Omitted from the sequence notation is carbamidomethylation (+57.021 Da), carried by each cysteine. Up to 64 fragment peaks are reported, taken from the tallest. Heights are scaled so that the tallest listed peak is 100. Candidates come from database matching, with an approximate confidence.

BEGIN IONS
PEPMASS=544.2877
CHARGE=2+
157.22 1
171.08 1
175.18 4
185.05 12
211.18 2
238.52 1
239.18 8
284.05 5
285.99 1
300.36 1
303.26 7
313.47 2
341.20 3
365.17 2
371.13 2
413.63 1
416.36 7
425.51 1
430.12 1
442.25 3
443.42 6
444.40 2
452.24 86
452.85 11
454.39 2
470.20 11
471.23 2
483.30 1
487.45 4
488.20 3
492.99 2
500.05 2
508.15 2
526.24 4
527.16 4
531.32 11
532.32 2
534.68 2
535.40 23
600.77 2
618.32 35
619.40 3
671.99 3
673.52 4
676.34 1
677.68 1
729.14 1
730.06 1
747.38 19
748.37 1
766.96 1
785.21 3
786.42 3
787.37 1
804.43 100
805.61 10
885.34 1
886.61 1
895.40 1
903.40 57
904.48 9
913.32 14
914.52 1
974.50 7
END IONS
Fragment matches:
175.18  y1
185.05  b2
284.05  b3
303.26  y2
341.20  b4
416.36  y3
442.25  a5
452.24  y8++ or b5-H2O
470.20  b5
471.23  b5 isotope
531.32  y4
532.32  y4 isotope
535.40  precursor-H2O++
618.32  y5
619.40  y5 isotope
747.38  y6
748.37  y6 isotope
785.21  b8
786.42  y7-H2O
804.43  y7
805.61  y7 isotope
903.40  y8
904.48  y8 isotope
913.32  b9
974.50  y9
Proposed peptide: IAVGESDLQR (confidence 99%)
Modifications: none
Chemical formula: C45H78N14O17
Precursor mass error: -5.6 ppm
Matched intensity: 82%
Residues the ladder does not order: none

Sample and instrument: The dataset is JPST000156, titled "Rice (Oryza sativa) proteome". The sample is from Oryza sativa. Experimental condition: material: undifferentiated cultured cells; extract: tryptic digest; fraction: IEF fraction 1. Digestion of the proteins employed trypsin. Analysis was carried out on LTQ Orbitrap. Low-resolution MS/MS; allow 0.5 m/z on fragment masses.